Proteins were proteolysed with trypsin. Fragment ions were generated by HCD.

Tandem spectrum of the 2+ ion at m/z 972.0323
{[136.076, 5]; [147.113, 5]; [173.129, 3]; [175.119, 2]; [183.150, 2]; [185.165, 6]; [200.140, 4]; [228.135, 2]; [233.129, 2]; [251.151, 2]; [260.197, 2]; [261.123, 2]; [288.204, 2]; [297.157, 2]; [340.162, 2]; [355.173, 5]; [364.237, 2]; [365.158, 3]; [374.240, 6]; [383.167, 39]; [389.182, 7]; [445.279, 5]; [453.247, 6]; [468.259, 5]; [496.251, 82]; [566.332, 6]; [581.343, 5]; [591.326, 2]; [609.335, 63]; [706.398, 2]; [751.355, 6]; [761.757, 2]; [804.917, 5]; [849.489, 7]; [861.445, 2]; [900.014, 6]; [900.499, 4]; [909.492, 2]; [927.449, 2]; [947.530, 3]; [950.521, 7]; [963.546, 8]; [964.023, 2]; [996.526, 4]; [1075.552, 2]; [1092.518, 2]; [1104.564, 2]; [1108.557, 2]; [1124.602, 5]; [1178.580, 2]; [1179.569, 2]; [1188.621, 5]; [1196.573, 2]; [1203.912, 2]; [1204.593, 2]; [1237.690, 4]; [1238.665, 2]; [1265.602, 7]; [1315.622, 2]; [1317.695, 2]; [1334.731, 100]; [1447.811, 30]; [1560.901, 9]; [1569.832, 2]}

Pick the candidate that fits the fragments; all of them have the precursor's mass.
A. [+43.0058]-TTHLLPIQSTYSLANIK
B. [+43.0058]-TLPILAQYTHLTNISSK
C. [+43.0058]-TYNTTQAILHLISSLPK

A, peptide [+43.0058]-TTHLLPIQSTYSLANIK. The b and y ion matches total 19 for A, 3 for B and 2 for C.

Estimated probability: 99%
Fragment matches: 136.076 (imm Y) | 147.113 (y(1)) | 200.140 (internal NI-28) | 228.135 (internal NI) | 251.151 (internal HL) | 260.197 (y(2)) | 355.173 (a(3)) | 364.237 (internal HLL) | 365.158 (b(3)-18) | 374.240 (y(3)) | 383.167 (b(3)) | 445.279 (y(4)) | 468.259 (a(4)) | 496.251 (b(4)) | 581.343 (a(5)) | 591.326 (b(5)-18) | 609.335 (b(5)) | 706.398 (b(6)) | 849.489 (y(15)(2+)) | 900.014 (y(16)(2+)) | 909.492 (y(8)) | 947.530 (b(8)) | 996.526 (y(9)) | 1124.602 (y(10)) | 1237.690 (y(11)) | 1317.695 (y(12)-17) | 1334.731 (y(12)) | 1447.811 (y(13)) | 1560.901 (y(14)) | 1569.832 (b(14))